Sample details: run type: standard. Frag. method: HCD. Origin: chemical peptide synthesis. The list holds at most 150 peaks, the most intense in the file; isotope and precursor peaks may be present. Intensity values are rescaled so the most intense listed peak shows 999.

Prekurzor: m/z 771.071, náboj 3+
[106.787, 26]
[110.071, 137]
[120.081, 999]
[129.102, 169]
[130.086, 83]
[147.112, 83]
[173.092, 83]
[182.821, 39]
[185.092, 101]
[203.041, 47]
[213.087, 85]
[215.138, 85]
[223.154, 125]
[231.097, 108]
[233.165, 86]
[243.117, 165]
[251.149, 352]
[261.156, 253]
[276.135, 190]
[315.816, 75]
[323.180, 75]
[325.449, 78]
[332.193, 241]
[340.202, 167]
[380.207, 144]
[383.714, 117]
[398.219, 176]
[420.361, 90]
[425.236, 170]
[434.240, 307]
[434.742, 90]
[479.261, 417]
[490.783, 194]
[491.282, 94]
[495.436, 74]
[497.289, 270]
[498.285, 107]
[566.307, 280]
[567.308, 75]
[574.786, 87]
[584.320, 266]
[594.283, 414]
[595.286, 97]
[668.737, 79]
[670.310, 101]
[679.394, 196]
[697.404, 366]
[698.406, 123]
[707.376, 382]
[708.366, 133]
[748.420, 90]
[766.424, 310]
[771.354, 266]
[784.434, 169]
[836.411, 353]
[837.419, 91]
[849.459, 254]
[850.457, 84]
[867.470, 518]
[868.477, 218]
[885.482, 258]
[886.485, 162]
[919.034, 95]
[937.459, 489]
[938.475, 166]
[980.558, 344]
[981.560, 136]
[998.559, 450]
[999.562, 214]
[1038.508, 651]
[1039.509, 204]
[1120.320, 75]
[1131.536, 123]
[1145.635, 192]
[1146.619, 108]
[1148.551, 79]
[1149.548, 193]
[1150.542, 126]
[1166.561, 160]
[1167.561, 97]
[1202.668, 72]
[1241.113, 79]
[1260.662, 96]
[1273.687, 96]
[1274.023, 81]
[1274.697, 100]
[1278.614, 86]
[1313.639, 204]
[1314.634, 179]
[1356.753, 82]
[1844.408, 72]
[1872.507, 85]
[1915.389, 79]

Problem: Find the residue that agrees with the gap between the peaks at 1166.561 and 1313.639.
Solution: The interval measures 147.078 and matches phenylalanine (F), residue mass 147.068.

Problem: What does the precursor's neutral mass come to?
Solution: The expression (m/z − 1.00728) × 3 evaluates to 2310.191 Da.

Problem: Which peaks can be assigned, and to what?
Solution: 110.071: imm H, 120.081: imm F, 129.102: y_1-H2O+, 130.086: y_1-NH3+, 147.112: y_1+, 213.087: int. TE-H2O, 215.138: int. TL, 223.154: a_2+, 231.097: int. TE, 251.149: b_2+, 261.156: y_2+, 276.135: int. FQ, 332.193: y_3+, 340.202: b_6-H2O++, 380.207: b_3-H2O+, 383.714: b_7-H2O++, 398.219: b_3+, 434.240: b_8-H2O++, 434.742: b_8-H2O++ isotope, 479.261: y_4+, 490.783: b_9-H2O++, 491.282: b_9-H2O++ isotope, 497.289: b_4+, 566.307: b_5-H2O+, 567.308: b_5-H2O+ isotope, 574.786: y_10-H2O++, 584.320: b_5+, 594.283: y_5+, 595.286: y_5+ isotope, 679.394: b_6-H2O+, 697.404: b_6+, 698.406: b_6+ isotope, 707.376: y_6+, 766.424: b_7-H2O+, 784.434: b_7+, 836.411: y_7+, 837.419: y_7+ isotope, 867.470: b_8-H2O+, 868.477: b_8-H2O+ isotope, 885.482: b_8+, 886.485: b_8+ isotope, 937.459: y_8+, 980.558: b_9-H2O+, 981.560: b_9-H2O+ isotope, 998.559: b_9+, 999.562: b_9+ isotope, 1038.508: y_9+, 1039.509: y_9+ isotope, 1145.635: b_10+, 1148.551: y_10-H2O+, 1149.548: y_10-NH3+, 1150.542: y_10-NH3+ isotope, 1166.561: y_10+, 1167.561: y_10+ isotope, 1273.687: b_11+, 1274.697: b_11+ isotope, 1313.639: y_11+, 1314.634: y_11+ isotope

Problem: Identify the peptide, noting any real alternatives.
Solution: HLFVSLSTLFQTTELDFANK [0.99]